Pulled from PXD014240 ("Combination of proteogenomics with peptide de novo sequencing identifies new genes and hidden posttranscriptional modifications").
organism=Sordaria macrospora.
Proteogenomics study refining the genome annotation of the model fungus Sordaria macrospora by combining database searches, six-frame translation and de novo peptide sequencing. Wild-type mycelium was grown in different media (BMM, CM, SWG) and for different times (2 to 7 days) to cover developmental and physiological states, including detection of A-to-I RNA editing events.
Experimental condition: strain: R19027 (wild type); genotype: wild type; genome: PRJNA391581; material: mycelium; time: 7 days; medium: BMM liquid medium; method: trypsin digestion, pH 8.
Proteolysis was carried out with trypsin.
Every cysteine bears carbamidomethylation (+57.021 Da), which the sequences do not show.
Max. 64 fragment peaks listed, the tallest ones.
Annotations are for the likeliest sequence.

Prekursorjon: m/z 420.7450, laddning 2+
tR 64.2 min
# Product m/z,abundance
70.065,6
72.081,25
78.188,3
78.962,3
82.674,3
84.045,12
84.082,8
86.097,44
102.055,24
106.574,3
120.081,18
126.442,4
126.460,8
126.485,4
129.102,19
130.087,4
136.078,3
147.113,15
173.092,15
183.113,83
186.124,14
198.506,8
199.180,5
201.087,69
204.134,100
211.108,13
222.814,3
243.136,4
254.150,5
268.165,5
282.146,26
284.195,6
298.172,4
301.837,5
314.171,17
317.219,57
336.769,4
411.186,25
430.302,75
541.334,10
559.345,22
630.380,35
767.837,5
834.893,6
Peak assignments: immonium V 72.08, a1+ 84.05, immonium K-NH3 84.08, immonium L/I 86.10, immonium E 102.06, y1-H2O+ 129.10, y1-NH3+ 130.09, y1+ 147.11, int. AE-CO 173.09, a2+ 183.11, y2-H2O+ 186.12, int. AE 201.09, y2+ 204.13, b2+ 211.11, int. EL 243.14, a3+ 254.15, b3+ 282.15, int. LLG 284.20, int. AEL 314.17, y3+ 317.22, b4+ 411.19, y4+ 430.30, y5-H2O+ 541.33, y5+ 559.35, y6+ 630.38
Interpretation: [-17.0265]-QVAELLGK - confident, 99%
Chemical formula: C38H65N9O12
Calculated mass: 839.4753 Da
Error: +0.2 ppm
Cleavages seen: 6 of 7
Source protein: Chromosome disjunction protein 3 (SMACR_02796, A0A8S9A0Y7)
Location: 430-437
Neutral mass: 839.475 Da